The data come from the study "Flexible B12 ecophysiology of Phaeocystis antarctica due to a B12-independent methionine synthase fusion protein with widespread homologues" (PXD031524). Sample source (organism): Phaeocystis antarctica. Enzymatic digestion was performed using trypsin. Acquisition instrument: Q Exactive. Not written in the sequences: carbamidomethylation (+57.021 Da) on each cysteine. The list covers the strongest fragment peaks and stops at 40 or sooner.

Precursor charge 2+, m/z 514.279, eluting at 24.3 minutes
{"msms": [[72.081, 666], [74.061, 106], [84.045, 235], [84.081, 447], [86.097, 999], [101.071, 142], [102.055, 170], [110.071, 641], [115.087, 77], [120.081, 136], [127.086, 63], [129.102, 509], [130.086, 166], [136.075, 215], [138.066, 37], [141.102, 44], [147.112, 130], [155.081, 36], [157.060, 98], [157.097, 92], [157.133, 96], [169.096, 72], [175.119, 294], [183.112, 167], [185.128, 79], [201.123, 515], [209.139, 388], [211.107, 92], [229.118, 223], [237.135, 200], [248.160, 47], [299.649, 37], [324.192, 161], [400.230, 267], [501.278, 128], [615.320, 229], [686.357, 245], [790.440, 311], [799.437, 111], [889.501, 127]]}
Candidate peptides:
  EVLANTPAGR	0.99
Mods: none | Calculated monoisotopic mass: 1026.5458 Da | Intensity explained: 54% | Bonds covered: 6 of 9 | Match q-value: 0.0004 | Source protein: Calponin-homology (CH) domain-containing protein (PANT1444_LOCUS3009, A0A7S0HBS6) | Location: 50-59 | Observed mass: 1026.543 Da | Residues whose order the peaks leave open: E1-V2, P7-G9
Interpreted peaks:
mz,ion
175.119,y1
400.230,y4
501.278,y5
615.320,y6
686.357,y7
799.437,y8
229.118,b2
299.649,y6-NH3++
211.107,b2-H2O
324.192,b3-H2O
102.055,a1
201.123,a2
141.102,internal PA-CO
157.133,internal LA-CO
169.096,internal PA
185.128,internal LA
72.081,imm. V
74.061,imm. T
84.045,imm. E-H2O
86.097,imm. L/I